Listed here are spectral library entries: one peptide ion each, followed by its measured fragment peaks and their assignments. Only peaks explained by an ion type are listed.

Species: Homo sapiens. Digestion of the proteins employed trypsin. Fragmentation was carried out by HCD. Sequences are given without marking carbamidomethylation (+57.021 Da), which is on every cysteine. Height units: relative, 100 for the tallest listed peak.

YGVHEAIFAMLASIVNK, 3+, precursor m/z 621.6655
120.081 57 imm. F
129.102 24 y1-H2O
136.076 27 imm. Y
147.113 7 y1
173.128 5 internal-SI-CO
201.123 13 internal-SI
243.145 7 y2-H2O
244.129 13 y2-NH3
261.155 63 y2
272.161 6 y5-NH3^2
360.224 42 y3
371.227 7 internal-ASIV
473.308 16 y4
494.748 6 b9^2
560.264 7 b10^2
560.341 58 y5
613.366 6 y6-H2O
631.376 100 y6
657.298 19 b6
742.387 6 a7
744.461 42 y7
770.387 34 b7
917.449 30 b8
988.488 66 b9
1119.522 32 b10
Posterior probability: 0.99

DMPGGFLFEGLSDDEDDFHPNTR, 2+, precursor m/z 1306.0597
175.120 10 y1
212.104 10 internal-PN
219.080 4 a2
359.172 21 internal-PGGF
390.212 4 y3
472.257 22 internal-PGGFL
487.263 100 y4
605.241 7 b6
619.324 11 internal-PGGFLF
624.322 21 y5
718.325 7 b7
771.390 31 y6
865.392 5 b8
886.418 18 y7
1001.442 6 y8
1130.485 11 y9
1174.017 5 y21-H2O^2
1174.517 8 y21-NH3^2
1183.024 37 y21^2
1245.516 13 y10
1248.551 5 y22^2
1360.544 8 y11
1447.573 24 y12
1560.664 6 y13
1617.683 29 y14
1746.727 12 y15
1893.795 15 y16
2006.873 4 y17
Posterior probability: 0.99